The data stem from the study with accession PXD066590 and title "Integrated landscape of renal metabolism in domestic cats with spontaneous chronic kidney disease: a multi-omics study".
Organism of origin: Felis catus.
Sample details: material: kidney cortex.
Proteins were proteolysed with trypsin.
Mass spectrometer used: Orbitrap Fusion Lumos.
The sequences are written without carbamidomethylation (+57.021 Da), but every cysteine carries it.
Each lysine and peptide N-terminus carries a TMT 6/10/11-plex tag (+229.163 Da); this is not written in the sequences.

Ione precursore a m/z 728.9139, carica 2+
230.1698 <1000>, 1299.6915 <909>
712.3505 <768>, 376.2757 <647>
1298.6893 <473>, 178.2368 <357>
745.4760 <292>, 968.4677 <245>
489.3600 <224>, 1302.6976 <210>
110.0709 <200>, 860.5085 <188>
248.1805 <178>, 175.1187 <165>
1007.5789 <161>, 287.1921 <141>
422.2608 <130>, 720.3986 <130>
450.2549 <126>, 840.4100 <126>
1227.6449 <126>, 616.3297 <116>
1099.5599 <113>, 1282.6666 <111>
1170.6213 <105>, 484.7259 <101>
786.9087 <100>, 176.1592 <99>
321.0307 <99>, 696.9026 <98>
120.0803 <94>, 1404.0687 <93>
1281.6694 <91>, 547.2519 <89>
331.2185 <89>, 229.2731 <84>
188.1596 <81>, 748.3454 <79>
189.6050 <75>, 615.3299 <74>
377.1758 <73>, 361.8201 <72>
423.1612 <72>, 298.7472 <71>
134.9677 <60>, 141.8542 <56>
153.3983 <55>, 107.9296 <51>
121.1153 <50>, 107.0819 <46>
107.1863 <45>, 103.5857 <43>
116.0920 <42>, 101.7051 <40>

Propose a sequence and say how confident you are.
GYFDQQLK
Match probability: 99%

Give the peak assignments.
* 230.17 = cleaved tag
* 712.35 = b_4+
* 376.28 = y_1+
* 745.48 = y_4+
* 968.47 = b_6+
* 489.36 = y_2+
* 860.51 = y_5+
* 1007.58 = y_6+
* 287.19 = b_1+
* 422.26 = a_2+
* 720.40 = prec-NH3++
* 450.25 = b_2+
* 840.41 = b_5+
* 120.08 = imm(F)